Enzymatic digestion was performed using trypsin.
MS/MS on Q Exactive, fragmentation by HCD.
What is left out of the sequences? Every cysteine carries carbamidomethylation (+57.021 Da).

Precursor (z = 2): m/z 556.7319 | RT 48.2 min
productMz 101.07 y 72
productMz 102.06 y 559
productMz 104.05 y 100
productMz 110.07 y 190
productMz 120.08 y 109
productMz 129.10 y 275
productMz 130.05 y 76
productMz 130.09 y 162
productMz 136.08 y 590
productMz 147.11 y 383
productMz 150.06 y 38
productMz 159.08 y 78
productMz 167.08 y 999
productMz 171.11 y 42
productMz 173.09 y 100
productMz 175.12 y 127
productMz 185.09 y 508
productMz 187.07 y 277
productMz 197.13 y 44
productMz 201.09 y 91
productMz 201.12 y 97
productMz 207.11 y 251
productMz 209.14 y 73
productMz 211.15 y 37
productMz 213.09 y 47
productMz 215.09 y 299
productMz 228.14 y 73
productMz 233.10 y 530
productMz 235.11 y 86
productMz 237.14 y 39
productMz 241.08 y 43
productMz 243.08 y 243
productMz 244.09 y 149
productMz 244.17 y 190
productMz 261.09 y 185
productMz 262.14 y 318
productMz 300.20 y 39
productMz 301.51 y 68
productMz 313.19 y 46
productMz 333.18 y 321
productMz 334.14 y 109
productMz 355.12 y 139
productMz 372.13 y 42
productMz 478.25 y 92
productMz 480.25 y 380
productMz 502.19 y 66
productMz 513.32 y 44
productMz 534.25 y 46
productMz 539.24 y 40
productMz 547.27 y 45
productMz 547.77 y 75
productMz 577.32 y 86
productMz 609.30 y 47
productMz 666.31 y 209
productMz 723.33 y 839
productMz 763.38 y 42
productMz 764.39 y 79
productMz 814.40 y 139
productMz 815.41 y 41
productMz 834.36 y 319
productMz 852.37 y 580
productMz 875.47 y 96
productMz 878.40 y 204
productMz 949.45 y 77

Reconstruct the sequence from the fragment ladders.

The precursor appears at m/z 556.7319 with charge 2+; its neutral mass is 1111.449 Da.

For the y series, read from the C-terminus and start from water plus a proton (19.018):
y1 147.11: +128.09 = K
y2 262.14: +115.03 = D
y3 333.18: +71.04 = A
y4 480.25: +147.07 = F
y(n) 666.31: +186.06 = perhaps W, or A + D, or E + G (order unknown)
y(n) 723.33: +57.02 = G
y(n) 852.37: +129.04 = E
Between the last y ion and the whole peptide (MH+): 260.09 = perhaps E + M (order unknown)

These singly charged ions give only part of the sequence: [260.09 Da]EG[186.06 Da]FADK.

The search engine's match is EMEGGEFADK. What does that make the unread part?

Gap 260.09 -> EM (260.083)
Gap 186.06 -> GE (186.064)
Its calculated mass is 1111.449 Da, and the precursor gives 1111.449.

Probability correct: 0.99
Identified fragments: y7 at 723.33, y8 at 852.37, a1 at 102.06, a2 at 233.10, y1 at 147.11, y4 at 480.25, y3 at 333.18, y8-H2O at 834.36, y2 at 262.14, int EG at 187.07, y1-H2O at 129.10, b2-H2O at 243.08, y6 at 666.31, b2 at 261.09, y1-NH3 at 130.09, int EGG at 244.09, int GEF at 334.14, immonium F at 120.08, immonium M at 104.05, int EG-CO at 159.08, b3-H2O at 372.13